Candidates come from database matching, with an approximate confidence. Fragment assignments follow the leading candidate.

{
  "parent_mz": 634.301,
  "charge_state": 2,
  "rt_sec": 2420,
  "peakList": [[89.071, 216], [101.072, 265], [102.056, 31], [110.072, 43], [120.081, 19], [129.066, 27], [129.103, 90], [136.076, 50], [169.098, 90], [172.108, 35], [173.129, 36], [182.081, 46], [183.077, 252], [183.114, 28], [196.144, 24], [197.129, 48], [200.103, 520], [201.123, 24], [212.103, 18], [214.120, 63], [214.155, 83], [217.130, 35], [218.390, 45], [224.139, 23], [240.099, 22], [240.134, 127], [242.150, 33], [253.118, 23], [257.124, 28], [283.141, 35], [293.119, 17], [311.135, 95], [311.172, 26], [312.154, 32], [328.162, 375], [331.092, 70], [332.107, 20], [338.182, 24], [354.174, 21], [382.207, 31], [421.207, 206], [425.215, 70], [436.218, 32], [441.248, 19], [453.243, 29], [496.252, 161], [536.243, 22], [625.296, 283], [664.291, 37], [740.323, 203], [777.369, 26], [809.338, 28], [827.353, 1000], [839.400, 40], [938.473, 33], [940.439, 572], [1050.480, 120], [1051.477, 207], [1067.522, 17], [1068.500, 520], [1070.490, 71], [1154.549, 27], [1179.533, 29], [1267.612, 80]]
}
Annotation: y1 +Y at 182.081, y2 +R at 338.182, y3 +S at 425.215, y4 +A at 496.252, y5 +E at 625.296, y6 +D at 740.323, y7 +S at 827.353, y8 +I at 940.439, y9 +Q at 1068.500, b2 +AQ at 200.103, b3 +Q at 328.162, b4 +I at 441.248, y7-H2O at 809.338, y9-H2O at 1050.480, y9-NH3 at 1051.477, y10-NH3 at 1179.533, b2-NH3 at 183.077, b3-NH3 at 311.135, a2 at 172.108, IS-CO internal at 173.129, IS-H2O internal at 183.114, IS internal at 201.123, QI-CO internal at 214.155, QI internal at 242.150, QQ internal at 257.124, SDE internal at 332.107, immonium Q at 101.072, immonium E at 102.056, immonium Y at 136.076
Proposed peptide: AQQISDEASRY
Est. probability: 0.99
PTMs: none
Monoisotopic mass: 1266.5840 Da
Share of listed intensity explained: 75%
Cleavages seen: 9 of 10
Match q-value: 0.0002
Protein: Ubiquitin carboxyl-terminal hydrolase 9X (USP9X, Q93008)
Observed mass: 1266.587 Da

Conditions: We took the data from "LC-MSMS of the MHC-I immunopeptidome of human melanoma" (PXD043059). Sample species: Homo sapiens. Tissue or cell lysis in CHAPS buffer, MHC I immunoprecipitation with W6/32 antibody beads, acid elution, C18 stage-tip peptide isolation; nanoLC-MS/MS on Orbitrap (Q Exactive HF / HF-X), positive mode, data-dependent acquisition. Sample conditions: extract: MHC class I immunoprecipitated peptides. The peptides were analyzed without enzymatic digestion.